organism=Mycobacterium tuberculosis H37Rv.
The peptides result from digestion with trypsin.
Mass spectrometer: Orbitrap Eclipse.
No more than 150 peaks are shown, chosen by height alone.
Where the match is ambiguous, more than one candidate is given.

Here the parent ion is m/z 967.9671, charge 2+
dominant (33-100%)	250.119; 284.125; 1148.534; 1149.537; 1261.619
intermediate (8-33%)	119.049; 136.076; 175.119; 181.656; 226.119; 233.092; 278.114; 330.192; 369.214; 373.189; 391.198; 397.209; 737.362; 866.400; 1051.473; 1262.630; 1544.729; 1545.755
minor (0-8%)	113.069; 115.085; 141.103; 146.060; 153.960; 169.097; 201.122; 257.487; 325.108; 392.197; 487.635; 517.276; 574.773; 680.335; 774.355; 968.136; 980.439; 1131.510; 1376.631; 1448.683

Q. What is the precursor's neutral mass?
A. It comes to 1933.920 Da, via (m/z − 1.00728) × 2.

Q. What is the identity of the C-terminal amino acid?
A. R (arginine).

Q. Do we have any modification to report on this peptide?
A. No, there is none to report.

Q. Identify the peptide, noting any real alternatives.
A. NYLPADLPANEGYAAAER
Est. probability: 99%

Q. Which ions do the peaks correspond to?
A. 136.076 immonium Y, 141.103 int. PA-CO, 169.097 int. PA, 175.119 y1, 250.119 a2, 278.114 b2, 284.125 int. PAD, 373.189 b3-H2O, 391.198 b3, 397.209 int. LPAD, 517.276 y5, 574.773 y11^2, 680.335 y6, 737.362 y7, 866.400 y8, 980.439 y9, 1051.473 y10, 1131.510 y11-NH3, 1148.534 y11, 1149.537 y11 M+1, 1261.619 y12, 1262.630 y12 M+1, 1376.631 y13, 1544.729 y15

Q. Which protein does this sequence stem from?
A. Siderophore exporter MmpL5 (mmpL5, P9WJV1), residues 419 to 436.

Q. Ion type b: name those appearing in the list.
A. b2 and b3.

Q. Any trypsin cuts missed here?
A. The peptide contains none.